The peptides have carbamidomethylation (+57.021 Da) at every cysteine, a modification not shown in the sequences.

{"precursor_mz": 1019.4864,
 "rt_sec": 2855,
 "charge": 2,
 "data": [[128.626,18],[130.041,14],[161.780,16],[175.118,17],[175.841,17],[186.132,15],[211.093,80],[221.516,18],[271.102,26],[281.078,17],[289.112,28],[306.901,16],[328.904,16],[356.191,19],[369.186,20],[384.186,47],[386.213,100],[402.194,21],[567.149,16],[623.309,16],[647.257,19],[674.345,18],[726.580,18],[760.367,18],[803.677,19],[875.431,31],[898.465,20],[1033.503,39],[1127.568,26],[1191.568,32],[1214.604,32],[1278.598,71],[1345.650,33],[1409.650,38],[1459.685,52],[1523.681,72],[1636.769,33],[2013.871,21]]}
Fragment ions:
  175.118 y1
  271.102 b4-H2O
  289.112 b4
  369.186 y3-NH3
  384.186 b5-H2O
  386.213 y3
  402.194 b5
  760.367 b8
  875.431 y8
  898.465 y9-CH4SO
  1033.503 y10
  1127.568 y12-CH4SO
  1191.568 y12
  1214.604 y13-CH4SO
  1278.598 y13
  1345.650 y14-CH4SO
  1409.650 y14
  1459.685 y15-CH4SO
  1523.681 y15
  1636.769 y16
Sequence: GSGSIINMSSAASSVM[Oxidation]GVPNR 99%
Calculated mass: 2036.9619 Da
Precursor mass error: -1.8 ppm
Matched intensity: 67%
Cleavages seen: 10 of 20
Protein match: Dehydrogenase/reductase SDR family member 6 (LOC116290964, A0A6P8HG57)
Residues: 131-151
Observed mass: 2036.958 Da
Stretches of unproven order: G1-S4, S10-A11, A12-S13, S14-V18, P19-N20

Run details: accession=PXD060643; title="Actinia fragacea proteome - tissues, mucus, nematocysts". Origin (species): Actinia fragacea. The proteins underwent trypsin digestion. Which instrument? Q Exactive HF.